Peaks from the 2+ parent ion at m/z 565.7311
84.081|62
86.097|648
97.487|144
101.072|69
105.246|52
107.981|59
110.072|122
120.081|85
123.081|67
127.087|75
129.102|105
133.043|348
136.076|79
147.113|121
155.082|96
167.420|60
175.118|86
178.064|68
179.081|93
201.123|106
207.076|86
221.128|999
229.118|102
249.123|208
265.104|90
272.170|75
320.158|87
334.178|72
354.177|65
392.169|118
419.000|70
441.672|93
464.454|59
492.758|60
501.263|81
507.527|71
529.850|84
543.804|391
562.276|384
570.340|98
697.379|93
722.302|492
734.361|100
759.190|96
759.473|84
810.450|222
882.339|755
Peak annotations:
* 175.12 = y1
* 392.17 = y3
* 562.28 = y5
* 722.30 = y6
* 882.34 = y7
* 441.67 = y7++
* 249.12 = b2
* 221.13 = a2
* 86.10 = imm. L/I
* 120.08 = imm. F
* 133.04 = imm. C(cam)
Plausible peptides:
* TFC[Carbamidomethyl]C[Carbamidomethyl]GIC[Carbamidomethyl]GR | 0.99
PTMs: carbamidomethylation on C3, carbamidomethylation on C4 and carbamidomethylation on C7; Monoisotopic mass: 1129.4467 Da; Error: +0.8 ppm; Protein match: Zinc finger protein 865 (ZNF865, P0CJ78); Location: 549-557; Protein's organism: Homo sapiens; Observed mass: 1129.448 Da; Residues the ladder does not order: T1-F2, G5-I6, C7-G8

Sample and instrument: The sample was prepared from Homo sapiens. Sample conditions: strain: U2OS; extract: His10-SUMO-2 conjugate purification (denaturing). Protease used: trypsin. Fragmentation by HCD.